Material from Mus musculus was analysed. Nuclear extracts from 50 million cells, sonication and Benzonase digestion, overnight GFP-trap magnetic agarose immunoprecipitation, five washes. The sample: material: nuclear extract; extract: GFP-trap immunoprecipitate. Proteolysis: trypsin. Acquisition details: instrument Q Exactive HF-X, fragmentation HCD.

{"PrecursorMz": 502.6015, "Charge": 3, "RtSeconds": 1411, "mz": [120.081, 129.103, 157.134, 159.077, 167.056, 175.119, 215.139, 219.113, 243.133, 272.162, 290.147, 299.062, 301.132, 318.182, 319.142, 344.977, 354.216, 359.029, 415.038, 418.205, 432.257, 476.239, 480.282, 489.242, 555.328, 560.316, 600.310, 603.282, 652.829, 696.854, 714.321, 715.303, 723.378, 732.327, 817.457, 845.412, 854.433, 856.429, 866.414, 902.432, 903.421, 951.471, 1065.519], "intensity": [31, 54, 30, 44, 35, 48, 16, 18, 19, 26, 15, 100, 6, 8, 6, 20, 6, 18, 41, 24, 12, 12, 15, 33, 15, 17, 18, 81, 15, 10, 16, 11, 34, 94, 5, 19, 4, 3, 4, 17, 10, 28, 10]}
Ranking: {"LAQKNPMYQKER": "99%"}
Matched intensity: 23% | Bond coverage: 8 of 11 | Source protein: Splicing factor, proline- and glutamine-rich (Sfpq, Q8VIJ6) | Protein's organism: Mus musculus | Neutral mass: 1504.783 Da
Peak labels: a2+ = 157.134; y1+ = 175.119; b6-NH3++ = 318.182; y3+ = 432.257; y7++ = 476.239; b5+ = 555.328; y4+ = 560.316; y10-NH3++ = 652.829; y11++ = 696.854; y5+ = 723.378; y6+ = 854.433; y7+ = 951.471; y8+ = 1065.519